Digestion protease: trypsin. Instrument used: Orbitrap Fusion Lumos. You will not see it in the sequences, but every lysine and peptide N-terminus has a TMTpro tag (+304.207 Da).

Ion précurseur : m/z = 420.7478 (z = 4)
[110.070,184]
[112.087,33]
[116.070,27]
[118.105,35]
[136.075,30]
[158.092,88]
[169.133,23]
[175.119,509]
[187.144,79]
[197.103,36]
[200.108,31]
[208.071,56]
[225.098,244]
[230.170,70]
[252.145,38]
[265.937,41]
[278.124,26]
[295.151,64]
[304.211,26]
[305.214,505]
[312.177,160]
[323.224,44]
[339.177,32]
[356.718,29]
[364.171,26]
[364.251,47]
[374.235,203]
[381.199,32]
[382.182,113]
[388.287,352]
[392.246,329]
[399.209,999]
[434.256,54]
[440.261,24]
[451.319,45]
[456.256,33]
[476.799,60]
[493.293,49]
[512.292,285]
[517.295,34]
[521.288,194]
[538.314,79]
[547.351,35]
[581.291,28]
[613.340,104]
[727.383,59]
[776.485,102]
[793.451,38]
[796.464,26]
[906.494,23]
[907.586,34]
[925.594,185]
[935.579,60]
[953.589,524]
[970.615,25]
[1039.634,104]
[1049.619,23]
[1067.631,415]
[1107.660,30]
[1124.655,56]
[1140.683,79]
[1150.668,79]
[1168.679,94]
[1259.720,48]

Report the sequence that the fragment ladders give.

Precursor neutral mass is 1678.962 Da (m/z 420.7478, charge state 4+).

y series read C-terminus first; origin at water plus a proton (19.018):
y1 175.119: +156.101 = R
y2 312.177: +137.058 = H
y3 399.209: +87.032 = S
y4 512.292: +113.083 = L/I
y5 613.340: +101.048 = T
y6 727.383: +114.043 = N
Intact peptide (MH+) less the final y ion: 952.59 = unidentified residues

b series, N-terminal end first, starting from the mass of a proton (1.007):
b1 392.246: +391.239 = S with the terminal +304.21
b2 521.288: +129.042 = E
b3 953.589: +432.301 = K(+304.21)
b4 1067.631: +114.042 = N
b5 1168.679: +101.048 = T

The peptide comes out as SEKNTISHR, calculated mass 1678.961 Da. The masses do not tell L from I, so that choice is not read from the ladders.

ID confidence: near certain, 99%
Assignments:
  110.070 imm(H)
  112.087 imm(R-NH3)
  158.092 y_1-NH3
  175.119 y_1
  197.103 SH-CO internal
  200.108 y_3(2+)
  225.098 SH internal
  295.151 y_2-NH3
  305.214 whole tag
  312.177 y_2
  364.251 a_1
  381.199 y_3-H2O
  382.182 y_3-NH3
  392.246 b_1
  399.209 y_3
  493.293 a_2
  512.292 y_4
  521.288 b_2
  547.351 KN internal
  613.340 y_5
  727.383 y_6
  925.594 a_3
  935.579 b_3-H2O
  953.589 b_3
  1039.634 a_4
  1049.619 b_4-H2O
  1067.631 b_4
  1140.683 a_5
  1150.668 b_5-H2O
  1168.679 b_5